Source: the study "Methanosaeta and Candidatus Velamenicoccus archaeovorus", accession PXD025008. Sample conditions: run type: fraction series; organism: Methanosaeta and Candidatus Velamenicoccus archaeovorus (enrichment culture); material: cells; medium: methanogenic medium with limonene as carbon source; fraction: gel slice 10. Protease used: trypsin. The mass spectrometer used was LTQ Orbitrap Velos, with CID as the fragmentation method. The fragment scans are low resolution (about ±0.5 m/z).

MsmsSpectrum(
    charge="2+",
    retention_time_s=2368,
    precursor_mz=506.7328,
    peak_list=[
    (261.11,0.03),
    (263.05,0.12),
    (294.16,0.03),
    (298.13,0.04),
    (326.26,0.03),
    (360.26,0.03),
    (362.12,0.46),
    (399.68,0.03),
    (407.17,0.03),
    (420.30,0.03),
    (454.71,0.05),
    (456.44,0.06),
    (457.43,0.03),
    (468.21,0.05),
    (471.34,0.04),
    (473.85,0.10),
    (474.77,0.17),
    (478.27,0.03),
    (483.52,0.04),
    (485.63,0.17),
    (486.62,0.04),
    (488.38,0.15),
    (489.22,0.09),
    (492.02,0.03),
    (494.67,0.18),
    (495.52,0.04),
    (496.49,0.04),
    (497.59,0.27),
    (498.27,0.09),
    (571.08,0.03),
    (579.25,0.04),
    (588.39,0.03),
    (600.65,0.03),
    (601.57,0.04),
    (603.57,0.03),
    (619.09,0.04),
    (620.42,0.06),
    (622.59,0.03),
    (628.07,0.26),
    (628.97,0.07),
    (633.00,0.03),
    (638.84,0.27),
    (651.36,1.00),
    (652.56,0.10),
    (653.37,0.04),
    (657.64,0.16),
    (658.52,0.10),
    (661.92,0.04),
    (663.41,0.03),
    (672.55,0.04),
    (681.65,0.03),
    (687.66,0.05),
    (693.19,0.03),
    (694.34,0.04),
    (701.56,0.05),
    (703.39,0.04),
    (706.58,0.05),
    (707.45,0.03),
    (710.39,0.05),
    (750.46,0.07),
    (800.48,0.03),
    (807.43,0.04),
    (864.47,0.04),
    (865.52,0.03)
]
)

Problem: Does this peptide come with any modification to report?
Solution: Yes, namely oxidation on M1.

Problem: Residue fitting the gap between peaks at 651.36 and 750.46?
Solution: A residue mass of 99.07, that of valine (V), matches the observed gap of 99.10.

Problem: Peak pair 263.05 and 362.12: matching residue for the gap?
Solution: Gap 99.07: valine (V), residue mass 99.07.

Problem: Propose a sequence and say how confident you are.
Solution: M[+15.9949]DVPTFMR 0.95

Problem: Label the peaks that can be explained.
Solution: 263.05 (b2+); 362.12 (b3+); 497.59 (parent-H2O++); 651.36 (y5+); 652.56 (y5+ 13C); 750.46 (y6+)

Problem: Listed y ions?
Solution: y5 and y6.

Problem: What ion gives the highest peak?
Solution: What appears at m/z 651.36 is y5+, namely the last 5 residues (PTFMR), charge 1+.